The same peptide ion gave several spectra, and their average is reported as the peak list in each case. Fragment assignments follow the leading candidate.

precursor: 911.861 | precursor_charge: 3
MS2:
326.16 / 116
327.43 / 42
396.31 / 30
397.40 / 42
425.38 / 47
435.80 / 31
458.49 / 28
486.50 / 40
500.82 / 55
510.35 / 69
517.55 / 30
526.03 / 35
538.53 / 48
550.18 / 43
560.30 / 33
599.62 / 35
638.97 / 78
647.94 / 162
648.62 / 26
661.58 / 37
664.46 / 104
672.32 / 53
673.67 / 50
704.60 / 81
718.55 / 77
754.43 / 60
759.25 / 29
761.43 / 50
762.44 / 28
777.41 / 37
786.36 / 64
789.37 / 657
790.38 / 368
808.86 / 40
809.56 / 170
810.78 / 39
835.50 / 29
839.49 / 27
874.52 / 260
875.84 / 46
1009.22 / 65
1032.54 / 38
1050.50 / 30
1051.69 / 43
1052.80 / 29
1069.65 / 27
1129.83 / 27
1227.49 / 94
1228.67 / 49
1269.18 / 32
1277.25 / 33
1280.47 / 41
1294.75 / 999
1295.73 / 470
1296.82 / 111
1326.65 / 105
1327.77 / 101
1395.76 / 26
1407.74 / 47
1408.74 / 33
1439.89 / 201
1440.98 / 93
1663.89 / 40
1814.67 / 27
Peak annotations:
1294.75,y12
789.37,b6
1295.73,y12 13C
790.38,b6 13C
874.52,a7
1439.89,b12
809.56,y7
647.94,y12^2
1326.65,b11
1327.77,b11 13C
1227.49,b10
1440.98,b12 13C
704.60,y13^2
638.97,y12-H2O^2
718.55,b5
672.32,y6
761.43,a6
1228.67,b10 13C
1407.74,y13
1280.47,b23^2
1032.54,y10-H2O
526.03,y10^2
1408.74,y13 13C
560.30,b3
1050.50,y10
Proposed peptide: [+229.1629]-LGC[+57.0215]TGAIPVEVIPFGALHTLGLIR (confidence 99%)
Modified residues: a TMT 6/10/11-plex tag on the N-terminus and carbamidomethylation on C3 | Chemical formula: C123[13C]4H210N31[15N]O32S | Theoretical neutral mass: 2732.5614 Da | Bonds covered: 10 of 23

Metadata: In terms of species, the sample is from Zea mays. Fragmentation type: CID. Low-resolution MS/MS; allow 0.5 m/z on fragment masses.